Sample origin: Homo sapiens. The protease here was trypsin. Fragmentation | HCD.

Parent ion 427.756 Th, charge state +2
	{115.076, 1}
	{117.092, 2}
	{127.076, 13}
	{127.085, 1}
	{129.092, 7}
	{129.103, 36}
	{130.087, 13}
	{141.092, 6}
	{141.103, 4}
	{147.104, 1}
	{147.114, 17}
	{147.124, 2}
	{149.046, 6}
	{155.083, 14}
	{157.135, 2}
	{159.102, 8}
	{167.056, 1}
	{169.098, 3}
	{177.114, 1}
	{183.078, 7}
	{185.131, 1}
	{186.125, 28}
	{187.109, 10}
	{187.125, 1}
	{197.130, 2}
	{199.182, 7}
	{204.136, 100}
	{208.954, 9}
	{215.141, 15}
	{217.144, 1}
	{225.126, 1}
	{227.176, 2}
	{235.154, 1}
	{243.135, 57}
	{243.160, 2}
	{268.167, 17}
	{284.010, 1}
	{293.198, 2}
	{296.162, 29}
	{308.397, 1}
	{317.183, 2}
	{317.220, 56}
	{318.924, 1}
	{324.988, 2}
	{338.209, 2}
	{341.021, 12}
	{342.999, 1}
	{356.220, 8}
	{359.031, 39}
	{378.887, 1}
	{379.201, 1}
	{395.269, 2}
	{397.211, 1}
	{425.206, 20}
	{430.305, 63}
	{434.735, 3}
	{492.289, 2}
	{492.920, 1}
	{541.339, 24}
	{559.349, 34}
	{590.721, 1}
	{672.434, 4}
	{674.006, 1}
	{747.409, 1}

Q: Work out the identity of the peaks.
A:
147.114,y1 +K
204.136,y2 +G
317.220,y3 +L
430.305,y4 +L
559.349,y5 +E
672.434,y6 +L
183.078,b2 +(-17.03)-QA
296.162,b3 +L
425.206,b4 +E
129.103,y1-H2O
130.087,y1-NH3
186.125,y2-H2O
187.109,y2-NH3
541.339,y5-H2O
155.083,a2
268.167,a3
397.211,a4
157.135,internal-AL-CO
185.131,internal-AL
199.182,internal-LL-CO
215.141,internal-LE-CO
225.126,internal-LE-H2O
227.176,internal-LL
243.135,internal-LE
338.209,internal-LEL-H2O
356.220,internal-LEL

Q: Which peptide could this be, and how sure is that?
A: {"(-17.03)-QALELLGK": 0.99}

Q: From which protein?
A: Phosphatidylinositol 3-kinase catalytic subunit type 3 (PIK3C3, Q8NEB9), residues 347 to 354.

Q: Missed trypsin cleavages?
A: No missed cleavages.

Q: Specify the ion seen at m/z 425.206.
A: The ion b4 accounts for m/z 425.206: the first 4 residues (QALE), charge 1+.